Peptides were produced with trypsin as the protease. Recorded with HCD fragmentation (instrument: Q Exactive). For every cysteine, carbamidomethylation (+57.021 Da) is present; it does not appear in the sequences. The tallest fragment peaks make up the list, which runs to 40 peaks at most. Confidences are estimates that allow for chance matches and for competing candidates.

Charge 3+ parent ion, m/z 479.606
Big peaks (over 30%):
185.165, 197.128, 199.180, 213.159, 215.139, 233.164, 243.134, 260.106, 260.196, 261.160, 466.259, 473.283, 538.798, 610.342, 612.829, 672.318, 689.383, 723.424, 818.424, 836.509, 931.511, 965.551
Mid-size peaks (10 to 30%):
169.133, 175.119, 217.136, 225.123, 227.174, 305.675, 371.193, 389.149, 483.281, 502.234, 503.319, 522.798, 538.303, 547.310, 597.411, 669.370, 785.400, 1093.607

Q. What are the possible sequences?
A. VLMQELIHNIAR
Match confidence: 99%
Lower-ranked matches: none

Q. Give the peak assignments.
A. 175.119 [y1] | 185.165 [a2] | 199.180 [int. LI-CO] | 213.159 [b2] | 215.139 [int. EL-CO] | 225.123 [int. EL-H2O] | 227.174 [int. LI] | 243.134 [int. EL] | 260.106 [int. MQ] | 305.675 [y5²⁺] | 371.193 [int. QEL] | 389.149 [int. MQE] | 473.283 [y4] | 483.281 [y8²⁺] | 502.234 [int. LMQE] | 538.303 [y9-H2O²⁺] | 538.798 [y9-NH3²⁺] | 547.310 [y9²⁺] | 610.342 [y5] | 612.829 [y10²⁺] | 669.370 [y11²⁺] | 723.424 [y6] | 836.509 [y7] | 965.551 [y8] | 1093.607 [y9]

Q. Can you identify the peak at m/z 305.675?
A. The m/z 305.675 peak is y5²⁺, meaning the last 5 residues (HNIAR), charge 2+.

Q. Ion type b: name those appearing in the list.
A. b2.

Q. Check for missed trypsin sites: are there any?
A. Count: 0.